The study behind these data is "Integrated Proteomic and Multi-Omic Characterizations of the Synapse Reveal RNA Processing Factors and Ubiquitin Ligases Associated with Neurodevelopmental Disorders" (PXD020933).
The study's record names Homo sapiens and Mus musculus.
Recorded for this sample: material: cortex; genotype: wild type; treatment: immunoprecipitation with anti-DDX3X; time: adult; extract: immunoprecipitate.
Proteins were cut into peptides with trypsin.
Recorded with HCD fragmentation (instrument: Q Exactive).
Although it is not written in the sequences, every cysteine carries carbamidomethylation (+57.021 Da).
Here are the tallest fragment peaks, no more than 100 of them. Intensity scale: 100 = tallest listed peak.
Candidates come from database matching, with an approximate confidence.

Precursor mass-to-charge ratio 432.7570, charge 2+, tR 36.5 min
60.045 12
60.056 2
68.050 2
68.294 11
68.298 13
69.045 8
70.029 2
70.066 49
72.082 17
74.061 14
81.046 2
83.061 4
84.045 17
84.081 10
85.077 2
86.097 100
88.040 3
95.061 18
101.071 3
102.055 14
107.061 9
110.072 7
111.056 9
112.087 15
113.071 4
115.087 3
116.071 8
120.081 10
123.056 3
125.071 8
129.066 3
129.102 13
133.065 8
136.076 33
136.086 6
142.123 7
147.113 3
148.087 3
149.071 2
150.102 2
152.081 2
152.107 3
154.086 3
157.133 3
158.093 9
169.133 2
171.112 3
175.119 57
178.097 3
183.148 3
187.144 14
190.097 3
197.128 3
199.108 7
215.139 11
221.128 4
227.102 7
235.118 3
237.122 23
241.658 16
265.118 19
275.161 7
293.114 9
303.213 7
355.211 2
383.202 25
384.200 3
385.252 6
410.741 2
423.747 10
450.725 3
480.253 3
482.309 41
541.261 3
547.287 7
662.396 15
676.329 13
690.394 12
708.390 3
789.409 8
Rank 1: PERPPIR
P(correct): 60%
Other candidates: something else [40%]
Annotated peaks:
m/z 175.119: y1
m/z 385.252: y3
m/z 482.309: y4
m/z 241.658: y4++
m/z 227.102: b2
m/z 383.202: b3
m/z 480.253: b4
m/z 690.394: b6
m/z 158.093: y1-NH3
m/z 199.108: a2
m/z 355.211: a3
m/z 662.396: a6
m/z 423.747: precursor-H2O++
m/z 70.066: imm. P
m/z 84.045: imm. E-H2O
m/z 86.097: imm. L/I
m/z 102.055: imm. E
m/z 112.087: imm. R-NH3